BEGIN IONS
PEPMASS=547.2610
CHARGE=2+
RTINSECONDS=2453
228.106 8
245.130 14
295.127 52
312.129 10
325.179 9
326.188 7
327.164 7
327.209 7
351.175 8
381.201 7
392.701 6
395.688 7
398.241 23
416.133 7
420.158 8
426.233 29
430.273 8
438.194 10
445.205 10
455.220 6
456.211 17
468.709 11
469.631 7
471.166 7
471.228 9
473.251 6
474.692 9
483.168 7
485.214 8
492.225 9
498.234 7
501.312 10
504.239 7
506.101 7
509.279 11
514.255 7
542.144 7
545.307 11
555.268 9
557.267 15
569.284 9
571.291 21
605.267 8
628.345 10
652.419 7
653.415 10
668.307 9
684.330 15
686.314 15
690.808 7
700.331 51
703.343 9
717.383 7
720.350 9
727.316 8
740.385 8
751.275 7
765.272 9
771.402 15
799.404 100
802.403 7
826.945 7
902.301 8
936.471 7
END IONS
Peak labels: b8 (799.404); y2 (295.127); b7 (700.331); internal PTAGV (426.233); a8 (771.402); b2 (245.130); b4 (471.228); y7 (720.350); internal PTAG (327.164); y5-H2O (504.239)
Sequence: MIEPTAGVFE 0.95
Mass error: -7.9 ppm
Matched intensity: 37%
From protein: Short-chain acyl-CoA hydrolase (CCNA_03342, A0A0H3CC32)
Residues: 1-10
Precursor neutral mass: 1092.507 Da
Residues the ladder does not order: M1-I2, T5-G7, F9-E10

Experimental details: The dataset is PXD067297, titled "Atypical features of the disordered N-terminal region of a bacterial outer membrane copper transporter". Species sampled: Caulobacter vibrioides NA1000. Periplasmic/OM extraction with Zwittergent, FASP digestion with trypsin or trypsin/Glu-C, nanoElute C18 column, timsTOF Pro PASEF, Mascot search. Conditions of this sample: strain: NA1000; medium: PYE. Digestion was done with trypsin. The measurements were made on timsTOF Pro.